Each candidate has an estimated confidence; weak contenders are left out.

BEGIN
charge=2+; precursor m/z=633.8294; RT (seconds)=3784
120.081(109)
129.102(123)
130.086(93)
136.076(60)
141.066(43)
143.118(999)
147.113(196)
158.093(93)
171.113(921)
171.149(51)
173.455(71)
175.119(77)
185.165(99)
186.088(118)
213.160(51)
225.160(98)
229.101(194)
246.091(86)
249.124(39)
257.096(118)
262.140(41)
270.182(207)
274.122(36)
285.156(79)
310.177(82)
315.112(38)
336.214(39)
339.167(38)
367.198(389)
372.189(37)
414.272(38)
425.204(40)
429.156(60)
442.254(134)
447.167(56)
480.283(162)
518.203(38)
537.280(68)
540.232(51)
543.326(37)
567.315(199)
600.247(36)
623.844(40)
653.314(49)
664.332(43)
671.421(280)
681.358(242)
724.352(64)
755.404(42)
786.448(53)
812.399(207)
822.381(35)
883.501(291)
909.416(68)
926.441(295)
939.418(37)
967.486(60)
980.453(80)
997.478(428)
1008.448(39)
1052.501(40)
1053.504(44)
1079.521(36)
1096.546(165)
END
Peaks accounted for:
  129.102 y1-H2O+
  130.086 y1-NH3+
  136.076 imm Y
  143.118 a2+
  147.113 y1+
  158.093 internal AN-CO
  171.113 b2+
  186.088 internal AN
  246.091 internal NM
  270.182 b3+
  285.156 internal VAN
  310.177 y2+
  367.198 y3+
  372.189 internal NSIG
  447.167 internal NMNS
  480.283 y4+
  567.315 y5+
  664.332 y6-NH3+
  681.358 y6+
  812.399 y7+
  909.416 y8-NH3+
  926.441 y8+
  980.453 y9-NH3+
  997.478 y9+
  1079.521 y10-NH3+
  1096.546 y10+
Plausible peptides: {"AVVANMNSIGYK": 0.99}
Chemical formula: C55H91N15O17S | Monoisotopic mass: 1265.6438 Da | Mass error: +0.3 ppm | Intensity explained: 67% | Bond coverage: 10 of 11 | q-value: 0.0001 | From protein: Putative iron-sulfur cluster-binding protein (HMPREF0397_1653, D5REL8)

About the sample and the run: Material from Fusobacterium nucleatum subsp. nucleatum ATCC 23726 was analysed. The sample: strain: ATCC 23726; material: cells; genome: NZ_CP028109.1. Digest: trypsin. Mass spectrometer: Orbitrap Fusion. Fragmentation method: HCD.